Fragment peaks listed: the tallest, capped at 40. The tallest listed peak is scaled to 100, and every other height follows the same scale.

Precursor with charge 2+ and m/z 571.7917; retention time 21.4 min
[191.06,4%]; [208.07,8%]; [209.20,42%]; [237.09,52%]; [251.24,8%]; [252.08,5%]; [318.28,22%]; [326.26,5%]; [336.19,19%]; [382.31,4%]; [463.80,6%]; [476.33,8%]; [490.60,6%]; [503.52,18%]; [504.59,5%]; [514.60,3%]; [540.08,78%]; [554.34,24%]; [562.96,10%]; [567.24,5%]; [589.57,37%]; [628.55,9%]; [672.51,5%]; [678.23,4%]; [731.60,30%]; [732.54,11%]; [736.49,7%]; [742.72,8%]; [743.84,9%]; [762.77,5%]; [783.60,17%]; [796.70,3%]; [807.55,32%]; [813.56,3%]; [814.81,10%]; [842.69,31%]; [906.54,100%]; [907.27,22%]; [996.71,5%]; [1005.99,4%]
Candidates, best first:
- HVVAM(ox)PYPGR (0.99)
Calculated monoisotopic mass: 1141.5702 Da
Precursor error: -1.2 ppm
Bond coverage: 5 of 9
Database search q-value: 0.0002
Precursor neutral mass: 1141.569 Da
Residues the ladder does not order: P6-R10
Assignments: 209.20 (a2), 237.09 (b2), 318.28 (b3-H2O), 336.19 (b3), 503.52 (y9++), 554.34 (b5), 562.96 (prec-H2O++), 589.57 (y5), 736.49 (y6), 807.55 (y7), 906.54 (y8)

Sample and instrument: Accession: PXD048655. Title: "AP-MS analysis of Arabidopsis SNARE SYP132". The sample analysed here came from Arabidopsis thaliana. Plasma membrane fractions; GFP-trap co-immunoprecipitation; FASP tryptic digestion; nanoLC on a 50 cm C18 PepMap column with a 135 min gradient; Orbitrap Elite positive mode, top-3 CID/HCD data-dependent MS2. Sample details: material: plasma membrane fraction, GFP-trap co-immunoprecipitate. The peptides come from proteins digested with trypsin. The spectra come from LTQ Orbitrap Elite, and fragmentation was by CID. Fragment tolerance: 0.5 m/z.